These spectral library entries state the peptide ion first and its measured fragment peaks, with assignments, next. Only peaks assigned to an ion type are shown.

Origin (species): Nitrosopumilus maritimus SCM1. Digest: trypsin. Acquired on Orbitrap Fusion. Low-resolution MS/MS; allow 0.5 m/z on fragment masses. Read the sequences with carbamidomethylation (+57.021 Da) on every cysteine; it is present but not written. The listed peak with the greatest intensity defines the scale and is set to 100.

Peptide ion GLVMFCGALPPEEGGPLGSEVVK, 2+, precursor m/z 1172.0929
270.24 7 b3
401.26 3 b4
456.37 4 y4-18
548.32 3 b5
600.35 8 y6-18
680.37 5 a6
737.36 6 a7
765.34 4 b7
808.48 4 a8
828.56 3 y8
836.44 11 b8
837.44 3 b8+i
885.56 4 y9
921.44 4 a9
931.48 4 b9-18
942.58 5 y10
943.50 3 y10+i
949.56 9 b9
950.53 5 b9+i
1071.60 3 y11
1297.71 8 y13
1376.74 4 y14-18
1394.83 100 y14
1401.76 4 b13
1507.83 5 y15
1508.77 3 y15+i
Probability correct: 0.99

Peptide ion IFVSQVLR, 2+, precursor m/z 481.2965
120.08 26 imm(F)
175.14 8 y1
233.22 58 a2
261.23 31 b2
288.26 3 y2
360.31 2 b3
387.35 5 y3
388.28 1 y3+i
515.42 7 y4
516.42 2 y4+i
602.43 60 y5
603.43 18 y5+i
683.56 2 y6-18
684.47 2 y6-17
701.50 100 y6
702.47 42 y6+i
848.58 35 y7
849.55 20 y7+i
Probability correct: 0.99